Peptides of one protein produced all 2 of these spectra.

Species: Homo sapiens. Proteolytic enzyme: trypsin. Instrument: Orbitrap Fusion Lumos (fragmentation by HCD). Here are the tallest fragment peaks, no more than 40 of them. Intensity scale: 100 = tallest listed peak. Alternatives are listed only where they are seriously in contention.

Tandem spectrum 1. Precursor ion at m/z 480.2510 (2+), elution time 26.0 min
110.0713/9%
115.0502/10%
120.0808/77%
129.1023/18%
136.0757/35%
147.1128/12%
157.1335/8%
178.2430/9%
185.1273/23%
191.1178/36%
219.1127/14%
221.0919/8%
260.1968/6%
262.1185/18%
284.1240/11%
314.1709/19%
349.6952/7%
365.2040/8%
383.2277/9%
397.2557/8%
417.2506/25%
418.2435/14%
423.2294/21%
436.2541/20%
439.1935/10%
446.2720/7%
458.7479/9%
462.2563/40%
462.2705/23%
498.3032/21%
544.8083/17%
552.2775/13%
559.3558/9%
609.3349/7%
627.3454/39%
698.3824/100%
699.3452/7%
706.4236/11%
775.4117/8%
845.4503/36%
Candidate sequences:
  (+43.01)-AFAETHIK - 85%
  something unlisted - 15%
Matched peaks:
  110.0713 imm H
  115.0502 b1
  120.0808 imm F
  129.1023 y1-H2O
  147.1128 y1
  191.1178 internal FA-CO
  219.1127 internal FA
  260.1968 y2
  262.1185 b2
  349.6952 y6^2
  397.2557 y3
  423.2294 y7^2
  439.1935 internal AETH
  498.3032 y4
  609.3349 y5-H2O
  627.3454 y5
  698.3824 y6
  845.4503 y7

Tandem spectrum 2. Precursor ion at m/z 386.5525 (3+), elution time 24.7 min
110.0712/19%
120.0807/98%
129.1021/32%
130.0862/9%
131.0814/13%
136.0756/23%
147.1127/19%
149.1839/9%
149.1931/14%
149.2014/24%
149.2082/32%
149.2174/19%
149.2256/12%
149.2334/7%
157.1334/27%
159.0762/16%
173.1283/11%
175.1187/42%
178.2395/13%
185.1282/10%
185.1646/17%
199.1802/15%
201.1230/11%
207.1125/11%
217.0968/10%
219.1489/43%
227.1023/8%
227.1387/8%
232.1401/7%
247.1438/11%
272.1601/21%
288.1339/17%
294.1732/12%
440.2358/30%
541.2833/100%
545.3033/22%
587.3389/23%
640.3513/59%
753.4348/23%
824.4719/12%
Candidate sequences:
  VFSALVTGHAR - 99%
Matched peaks:
  110.0712 imm H
  120.0807 imm F
  131.0814 internal SA-CO
  157.1334 internal AL-CO
  159.0762 internal SA
  173.1283 internal VT-CO
  175.1187 y1
  185.1282 internal AL
  201.1230 internal VT
  219.1489 a2
  247.1438 b2
  272.1601 internal SAL
  440.2358 y4
  541.2833 y5
  640.3513 y6
  753.4348 y7
  824.4719 y8

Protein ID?
Leucine-rich PPR motif-containing protein, mitochondrial (LRPPRC, P42704).

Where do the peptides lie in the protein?
VFSALVTGHAR (234-244), AFAETHIK (1091-1098).

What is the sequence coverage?
19/1394 residues (1%).